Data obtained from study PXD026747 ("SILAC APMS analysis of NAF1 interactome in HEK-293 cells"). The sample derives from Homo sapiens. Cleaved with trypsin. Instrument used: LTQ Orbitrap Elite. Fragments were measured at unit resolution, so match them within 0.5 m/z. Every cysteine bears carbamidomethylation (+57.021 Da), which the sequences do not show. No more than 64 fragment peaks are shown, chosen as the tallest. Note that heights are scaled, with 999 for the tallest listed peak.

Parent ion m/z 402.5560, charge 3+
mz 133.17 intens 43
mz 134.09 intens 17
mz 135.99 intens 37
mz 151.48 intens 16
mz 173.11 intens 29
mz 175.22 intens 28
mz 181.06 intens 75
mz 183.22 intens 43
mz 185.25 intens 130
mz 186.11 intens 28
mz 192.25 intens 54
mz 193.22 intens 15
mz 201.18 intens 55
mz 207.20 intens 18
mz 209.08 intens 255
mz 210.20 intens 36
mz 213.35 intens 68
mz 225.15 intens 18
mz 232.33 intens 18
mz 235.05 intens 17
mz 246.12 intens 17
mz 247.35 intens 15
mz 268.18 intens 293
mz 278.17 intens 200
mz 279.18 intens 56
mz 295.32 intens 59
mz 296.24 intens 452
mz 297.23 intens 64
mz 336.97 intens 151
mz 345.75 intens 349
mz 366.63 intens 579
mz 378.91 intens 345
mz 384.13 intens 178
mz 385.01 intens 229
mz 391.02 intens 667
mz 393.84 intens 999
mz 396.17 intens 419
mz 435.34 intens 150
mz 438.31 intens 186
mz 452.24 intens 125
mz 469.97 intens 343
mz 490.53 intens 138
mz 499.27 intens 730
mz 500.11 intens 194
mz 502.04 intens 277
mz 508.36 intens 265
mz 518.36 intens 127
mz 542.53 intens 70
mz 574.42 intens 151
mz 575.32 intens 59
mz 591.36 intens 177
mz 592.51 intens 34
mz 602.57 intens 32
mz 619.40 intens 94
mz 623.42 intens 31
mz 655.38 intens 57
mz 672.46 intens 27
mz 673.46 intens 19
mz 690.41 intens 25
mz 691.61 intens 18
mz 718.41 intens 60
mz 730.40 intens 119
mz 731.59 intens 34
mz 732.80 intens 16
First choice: AHQLR(+6)PNDSR(+6) [confident, 98%]
PTMs: a heavy SILAC label on R5 and a heavy SILAC label on R10
Molecular formula: C36[13C]12H80N20O16
Monoisotopic mass: 1204.6464 Da
Mass error: -0.2 ppm
Intensity explained: 22%
Bond coverage: 4 of 9
Protein: Cell division cycle protein 23 homolog (CDC23, Q9UJX2)
Taxon: Homo sapiens
Neutral mass: 1204.646 Da
Order taken from the database: A1-H2, R5-D8, S9-R10
Peak labels:
| m/z | ion |
|---|---|
| 209.08 | b2 |
| 268.18 | y2 |
| 378.91 | y6 2+ |
| 435.34 | y7 2+ |
| 469.97 | b8 2+ |
| 499.27 | y8 2+ |